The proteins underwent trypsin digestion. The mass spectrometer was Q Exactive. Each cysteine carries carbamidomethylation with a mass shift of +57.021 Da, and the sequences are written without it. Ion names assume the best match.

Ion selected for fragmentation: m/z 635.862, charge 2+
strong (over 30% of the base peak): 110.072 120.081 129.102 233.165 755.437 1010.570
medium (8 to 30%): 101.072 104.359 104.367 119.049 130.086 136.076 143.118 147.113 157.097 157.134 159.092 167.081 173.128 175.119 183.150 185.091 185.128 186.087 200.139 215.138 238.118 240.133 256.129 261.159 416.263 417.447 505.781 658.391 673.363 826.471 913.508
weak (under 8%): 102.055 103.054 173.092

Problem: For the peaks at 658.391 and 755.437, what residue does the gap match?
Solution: Gap: 97.046 | Match: proline (P) | Residue mass: 97.053

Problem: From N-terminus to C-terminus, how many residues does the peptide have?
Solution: Residue count: 12.

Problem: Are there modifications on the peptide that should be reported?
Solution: Nope.

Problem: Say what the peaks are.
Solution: 102.055 (imm(E)), 120.081 (imm(F)), 157.097 (int PS-CO), 167.081 (int PS-H2O), 175.119 (y1), 185.091 (int PS), 233.165 (a2), 238.118 (int PSA-H2O), 256.129 (int PSA), 261.159 (b2), 416.263 (y4), 505.781 (y10(2+)), 658.391 (y6), 755.437 (y7), 826.471 (y8), 913.508 (y9), 1010.570 (y10)

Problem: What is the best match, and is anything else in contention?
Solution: IFPSAPLEAGIR
Certainty: confident, 99%

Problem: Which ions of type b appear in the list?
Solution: b2.